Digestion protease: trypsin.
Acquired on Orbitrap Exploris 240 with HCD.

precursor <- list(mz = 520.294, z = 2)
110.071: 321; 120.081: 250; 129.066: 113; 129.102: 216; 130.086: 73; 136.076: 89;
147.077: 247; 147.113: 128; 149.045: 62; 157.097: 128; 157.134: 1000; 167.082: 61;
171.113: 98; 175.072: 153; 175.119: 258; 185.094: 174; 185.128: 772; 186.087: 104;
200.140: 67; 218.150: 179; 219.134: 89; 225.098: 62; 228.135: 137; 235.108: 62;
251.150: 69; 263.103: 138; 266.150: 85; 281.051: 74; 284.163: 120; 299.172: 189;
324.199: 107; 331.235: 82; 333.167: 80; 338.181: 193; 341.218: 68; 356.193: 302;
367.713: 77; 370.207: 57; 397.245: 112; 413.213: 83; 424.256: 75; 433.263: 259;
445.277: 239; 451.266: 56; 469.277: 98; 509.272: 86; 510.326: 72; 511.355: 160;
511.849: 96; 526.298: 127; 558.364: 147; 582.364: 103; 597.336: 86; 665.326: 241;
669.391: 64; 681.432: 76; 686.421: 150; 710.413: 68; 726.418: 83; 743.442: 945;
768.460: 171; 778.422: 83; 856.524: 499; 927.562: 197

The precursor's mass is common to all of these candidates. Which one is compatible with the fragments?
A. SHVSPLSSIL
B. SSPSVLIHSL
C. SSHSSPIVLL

SSPSVLIHSL, candidate B.

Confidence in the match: 99%
Marked peaks: 110.071 [imm. H] | 356.193 [y3+] | 433.263 [y8++] | 147.077 [a2+] | 338.181 [y3-H2O+] | 768.460 [y7+] | 175.072 [b2+] | 284.163 [PSV internal] | 397.245 [PSVL internal] | 582.364 [y5+] | 469.277 [y4+] | 219.134 [y2+] | 266.150 [PSV-H2O internal] | 681.432 [y6+] | 424.256 [y8-H2O++] | 510.326 [PSVLI internal] | 341.218 [y6++] | 451.266 [y4-H2O+]